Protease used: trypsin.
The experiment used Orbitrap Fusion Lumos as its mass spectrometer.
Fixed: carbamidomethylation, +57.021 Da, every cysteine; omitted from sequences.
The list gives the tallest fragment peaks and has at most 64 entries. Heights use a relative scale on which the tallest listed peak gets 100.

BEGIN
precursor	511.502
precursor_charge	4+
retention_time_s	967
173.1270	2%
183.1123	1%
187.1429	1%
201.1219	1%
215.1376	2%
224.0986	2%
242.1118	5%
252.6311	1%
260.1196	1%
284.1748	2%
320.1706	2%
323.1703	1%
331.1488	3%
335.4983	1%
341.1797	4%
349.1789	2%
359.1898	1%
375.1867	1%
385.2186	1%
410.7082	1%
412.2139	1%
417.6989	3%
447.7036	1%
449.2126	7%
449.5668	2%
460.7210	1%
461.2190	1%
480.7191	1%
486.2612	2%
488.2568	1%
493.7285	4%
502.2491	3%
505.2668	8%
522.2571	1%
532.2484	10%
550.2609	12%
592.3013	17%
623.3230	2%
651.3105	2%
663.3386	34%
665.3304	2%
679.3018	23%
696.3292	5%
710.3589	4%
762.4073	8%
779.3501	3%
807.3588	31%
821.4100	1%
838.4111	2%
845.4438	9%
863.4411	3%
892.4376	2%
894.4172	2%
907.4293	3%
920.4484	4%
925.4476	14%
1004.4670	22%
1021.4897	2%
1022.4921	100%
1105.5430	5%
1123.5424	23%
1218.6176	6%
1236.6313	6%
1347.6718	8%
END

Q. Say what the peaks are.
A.
y2 284.1748
y3 385.2186
y4 486.2612
y5 623.3230
y6 710.3589
y7 838.4111
y8 925.4476
y9 1022.4921
y10 1123.5424
y10^3 375.1867
y11 1236.6313
b2 320.1706
b3 449.2126
b4 550.2609
b5 679.3018
b6 807.3588
b7 920.4484
b7^2 460.7210
b8 1021.4897
y7-H2O^2 410.7082
y8-H2O 907.4293
y10-H2O 1105.5430
y11-H2O 1218.6176
y12-NH3 1347.6718
b4-H2O 532.2484
b5-H2O^2 331.1488
b8-NH3 1004.4670
b8-H2O^2 502.2491
a5 651.3105
internal-LT-CO 187.1429
internal-LT 215.1376

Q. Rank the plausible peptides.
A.
1) RYETEQLTPSQSHTTHK (99%)

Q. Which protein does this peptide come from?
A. Uncharacterized protein, isoform T (CG3950, M9PDW8), residues 389 to 405; the same sequence is also encoded elsewhere (other genes: 2).

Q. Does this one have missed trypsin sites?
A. missed=1; after R1.

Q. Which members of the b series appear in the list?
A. b2, b3, b4, b5, b6, b7 and b8.

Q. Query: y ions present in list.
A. y2, y3, y4, y5, y6, y7, y8, y9, y10 and y11.